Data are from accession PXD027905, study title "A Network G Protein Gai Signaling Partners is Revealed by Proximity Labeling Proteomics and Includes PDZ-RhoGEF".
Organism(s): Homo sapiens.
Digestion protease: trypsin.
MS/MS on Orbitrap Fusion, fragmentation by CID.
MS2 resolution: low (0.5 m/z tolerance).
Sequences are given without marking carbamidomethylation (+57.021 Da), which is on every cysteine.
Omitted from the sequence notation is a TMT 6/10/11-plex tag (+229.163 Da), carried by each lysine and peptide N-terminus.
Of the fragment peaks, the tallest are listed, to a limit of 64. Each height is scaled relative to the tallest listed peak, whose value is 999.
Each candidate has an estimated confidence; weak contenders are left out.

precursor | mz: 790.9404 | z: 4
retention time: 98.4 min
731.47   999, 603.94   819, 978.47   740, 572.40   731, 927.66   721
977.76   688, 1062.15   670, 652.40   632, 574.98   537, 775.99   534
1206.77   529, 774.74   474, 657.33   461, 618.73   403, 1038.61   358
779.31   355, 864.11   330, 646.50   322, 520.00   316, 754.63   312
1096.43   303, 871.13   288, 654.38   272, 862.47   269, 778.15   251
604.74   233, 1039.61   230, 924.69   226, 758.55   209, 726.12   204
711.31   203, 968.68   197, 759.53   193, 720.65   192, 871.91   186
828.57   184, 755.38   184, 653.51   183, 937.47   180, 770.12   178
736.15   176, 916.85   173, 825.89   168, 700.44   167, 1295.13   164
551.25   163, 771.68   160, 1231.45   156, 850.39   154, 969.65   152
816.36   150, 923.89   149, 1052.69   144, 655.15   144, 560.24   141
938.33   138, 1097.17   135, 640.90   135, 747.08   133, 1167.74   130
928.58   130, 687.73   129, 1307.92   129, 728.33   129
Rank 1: ASHSANSQPSATTVTAITPAPIQQPVK
Assignment confidence: 90%
Modified residues: only the fixed ones
Molecular formula: C132[13C]8H232N36[15N]2O44
Calculated mass: 3159.7294 Da
Explained intensity: 34%
Cleavages seen: 7 of 26
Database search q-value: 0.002
Stretches of unproven order: A1-A16, P19-A20, P21-I22, P25-K27
Interpreted peaks: y7²⁺ 520.00; y3 572.40; y9²⁺ 603.94; y10²⁺ 654.38; y4 700.44; y5 828.57; b16²⁺ 871.13; b17²⁺ 927.66; b18²⁺ 978.47; y7 1038.61; y7 isotope 1039.61; b20²⁺ 1062.15; y9 1206.77; b23²⁺ or y22-NH3²⁺ 1231.45; b24²⁺ 1295.13; y10 1307.92